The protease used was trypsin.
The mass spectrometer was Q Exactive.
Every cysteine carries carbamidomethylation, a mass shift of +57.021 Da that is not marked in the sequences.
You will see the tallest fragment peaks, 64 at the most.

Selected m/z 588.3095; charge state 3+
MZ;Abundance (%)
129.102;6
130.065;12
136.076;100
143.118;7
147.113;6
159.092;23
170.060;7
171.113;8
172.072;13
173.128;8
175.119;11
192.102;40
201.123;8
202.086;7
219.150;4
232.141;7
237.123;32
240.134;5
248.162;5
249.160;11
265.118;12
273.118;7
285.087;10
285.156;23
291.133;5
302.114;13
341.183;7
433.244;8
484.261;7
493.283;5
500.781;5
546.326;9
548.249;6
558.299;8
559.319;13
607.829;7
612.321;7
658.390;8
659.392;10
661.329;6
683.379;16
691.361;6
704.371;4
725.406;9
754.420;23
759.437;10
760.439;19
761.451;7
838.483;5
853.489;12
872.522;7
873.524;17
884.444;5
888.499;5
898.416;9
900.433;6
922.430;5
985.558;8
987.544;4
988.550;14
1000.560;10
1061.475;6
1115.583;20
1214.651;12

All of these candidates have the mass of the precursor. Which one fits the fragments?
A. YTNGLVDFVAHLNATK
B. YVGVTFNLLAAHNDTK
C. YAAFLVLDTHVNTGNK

It's A: YTNGLVDFVAHLNATK. A count of matched b and y ions gives 14 for A, 2 for B and 1 for C.

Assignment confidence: high, 99%
Peaks accounted for: 136.08 -> imm Y, 237.12 -> a2, 754.42 -> y7, 285.16 -> internal NGL, 1115.58 -> y10, 683.38 -> y6, 265.12 -> b2, 1214.65 -> y11, 853.49 -> y8, 1000.56 -> y9, 546.33 -> y5, 433.24 -> y4, 558.30 -> y10^2, 273.12 -> internal TNG, 607.83 -> y11^2, 129.10 -> y1-H2O, 147.11 -> y1, 500.78 -> y9^2, 248.16 -> y2
Probable second peptide in the scan: WDLTVAELAR/2 at m/z 587.32, with 175.12 -> y1, 302.11 -> b2, 559.32 -> y5, 658.39 -> y6, 759.44 -> y7, 872.52 -> y8, 987.54 -> y9